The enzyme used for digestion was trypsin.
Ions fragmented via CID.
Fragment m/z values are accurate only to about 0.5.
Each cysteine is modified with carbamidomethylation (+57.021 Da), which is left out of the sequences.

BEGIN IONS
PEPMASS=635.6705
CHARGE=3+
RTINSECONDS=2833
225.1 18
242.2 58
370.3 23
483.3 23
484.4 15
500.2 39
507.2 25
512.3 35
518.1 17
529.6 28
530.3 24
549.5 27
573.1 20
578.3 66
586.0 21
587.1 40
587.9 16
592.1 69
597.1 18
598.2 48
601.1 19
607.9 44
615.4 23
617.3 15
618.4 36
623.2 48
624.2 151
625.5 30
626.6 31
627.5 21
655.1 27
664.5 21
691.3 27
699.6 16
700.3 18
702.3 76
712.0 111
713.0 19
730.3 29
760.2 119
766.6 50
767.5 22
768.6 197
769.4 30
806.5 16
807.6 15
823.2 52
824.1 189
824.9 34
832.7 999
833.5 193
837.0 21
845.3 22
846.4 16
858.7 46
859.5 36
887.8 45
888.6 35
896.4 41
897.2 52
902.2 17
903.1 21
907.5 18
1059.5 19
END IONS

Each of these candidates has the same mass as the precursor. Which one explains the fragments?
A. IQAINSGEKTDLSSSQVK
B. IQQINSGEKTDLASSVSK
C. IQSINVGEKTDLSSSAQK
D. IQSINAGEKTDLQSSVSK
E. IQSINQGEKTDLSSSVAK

IQQINSGEKTDLASSVSK, labeled B.

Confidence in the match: secure
Explained peaks: {"832.7": "y16^2", "768.6": "y15^2", "760.2": "y15-17^2", "712.0": "y14^2", "578.3": "y6", "242.2": "b2", "607.9": "b11^2", "896.4": "y17^2", "655.1": "y13^2", "507.2": "y5", "483.3": "b4", "370.3": "b3", "664.5": "b12^2", "907.5": "y9"}